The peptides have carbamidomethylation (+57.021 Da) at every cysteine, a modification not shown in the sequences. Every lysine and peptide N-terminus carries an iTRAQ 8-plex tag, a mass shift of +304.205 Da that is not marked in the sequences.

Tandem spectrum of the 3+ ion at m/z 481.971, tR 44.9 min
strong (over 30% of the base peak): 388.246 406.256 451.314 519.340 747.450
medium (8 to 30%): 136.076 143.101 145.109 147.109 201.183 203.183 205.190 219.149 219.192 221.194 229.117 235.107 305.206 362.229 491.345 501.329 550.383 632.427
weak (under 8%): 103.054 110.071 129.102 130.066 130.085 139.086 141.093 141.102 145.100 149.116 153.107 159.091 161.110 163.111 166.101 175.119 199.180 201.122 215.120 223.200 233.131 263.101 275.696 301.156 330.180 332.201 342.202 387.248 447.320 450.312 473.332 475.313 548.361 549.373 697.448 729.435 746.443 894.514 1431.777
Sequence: TLIDFVK
Match confidence: firm
Mods: only the fixed ones
Formula: C54[13C]14H114N14[15N]2O17
Matched intensity: 55%
Cleavages seen: 6 of 6
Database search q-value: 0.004
Neutral mass: 1442.891 Da
Order taken from the database: none
Annotated peaks: internal ID-CO = 201.122, internal ID = 229.117, internal DF-CO = 235.107, internal DF = 263.101, y2(2+) = 275.696, internal LID = 342.202, b1 = 406.256, y1 = 451.314, a2 = 491.345, b2-H2O = 501.329, b2 = 519.340, y2 = 550.383, b3 = 632.427, y3 = 697.448, b4-H2O = 729.435, b4 = 747.450, b5 = 894.514

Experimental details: Peptides were generated by digestion with trypsin. Measurements were performed with Q Exactive as the instrument.